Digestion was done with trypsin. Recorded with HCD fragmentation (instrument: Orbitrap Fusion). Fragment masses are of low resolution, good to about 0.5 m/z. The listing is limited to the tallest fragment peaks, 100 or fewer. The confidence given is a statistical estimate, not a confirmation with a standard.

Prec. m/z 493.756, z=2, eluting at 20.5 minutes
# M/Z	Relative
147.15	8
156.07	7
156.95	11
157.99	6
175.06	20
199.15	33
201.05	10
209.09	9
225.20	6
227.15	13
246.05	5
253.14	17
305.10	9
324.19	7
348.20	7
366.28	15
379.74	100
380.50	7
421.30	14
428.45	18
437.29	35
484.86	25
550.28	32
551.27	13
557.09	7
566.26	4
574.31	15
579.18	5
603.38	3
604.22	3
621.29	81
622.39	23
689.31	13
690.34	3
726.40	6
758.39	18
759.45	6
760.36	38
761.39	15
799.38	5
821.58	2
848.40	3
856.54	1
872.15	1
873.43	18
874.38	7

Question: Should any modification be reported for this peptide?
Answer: No.

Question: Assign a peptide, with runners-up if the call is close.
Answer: LDHAEVFR
Probability: 99%
Close rivals: none found

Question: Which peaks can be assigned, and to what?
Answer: y1 at 175.06 | a2 at 201.05 | y2-NH3 at 305.10 | b3-H2O at 348.20 | b3 at 366.28 | y6 2+ at 379.74 | y3 at 421.30 | y7-H2O 2+ at 428.45 | b4 or y7 2+ at 437.29 | parent-H2O 2+ at 484.86 | y4 at 550.28 | y4 M+1 at 551.27 | b5 at 566.26 | y5-H2O at 603.38 | y5-NH3 at 604.22 | y5 at 621.29 | y5 M+1 at 622.39 | y6 at 758.39 | y6 M+1 at 759.45 | y7 at 873.43 | y7 M+1 at 874.38